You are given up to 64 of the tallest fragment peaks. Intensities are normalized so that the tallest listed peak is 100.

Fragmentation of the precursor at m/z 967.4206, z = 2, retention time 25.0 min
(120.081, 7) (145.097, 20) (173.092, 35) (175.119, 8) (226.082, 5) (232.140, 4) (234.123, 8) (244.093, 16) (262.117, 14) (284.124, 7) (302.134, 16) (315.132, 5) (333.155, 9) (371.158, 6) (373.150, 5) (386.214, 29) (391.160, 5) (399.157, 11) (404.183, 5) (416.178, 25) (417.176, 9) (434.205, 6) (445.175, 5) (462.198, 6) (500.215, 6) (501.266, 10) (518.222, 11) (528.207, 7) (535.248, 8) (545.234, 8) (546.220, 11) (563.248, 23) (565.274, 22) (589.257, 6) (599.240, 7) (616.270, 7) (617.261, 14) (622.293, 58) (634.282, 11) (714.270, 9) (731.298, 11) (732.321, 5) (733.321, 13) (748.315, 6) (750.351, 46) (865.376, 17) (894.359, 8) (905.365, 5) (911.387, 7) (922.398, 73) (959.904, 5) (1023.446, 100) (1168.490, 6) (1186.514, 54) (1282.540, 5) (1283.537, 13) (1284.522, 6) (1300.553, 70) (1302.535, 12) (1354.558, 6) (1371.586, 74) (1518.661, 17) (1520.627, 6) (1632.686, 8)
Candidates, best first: no peptide assigned
Observed mass: 1932.827 Da

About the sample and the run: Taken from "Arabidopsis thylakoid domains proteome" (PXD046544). Taxonomy: Arabidopsis thaliana. Experimental condition: strain: Col-0; genotype: wild type; material: thylakoid stroma lamellae fraction. Enzymatic digestion was performed using trypsin. Fragment spectra were generated by HCD and measured on Q Exactive.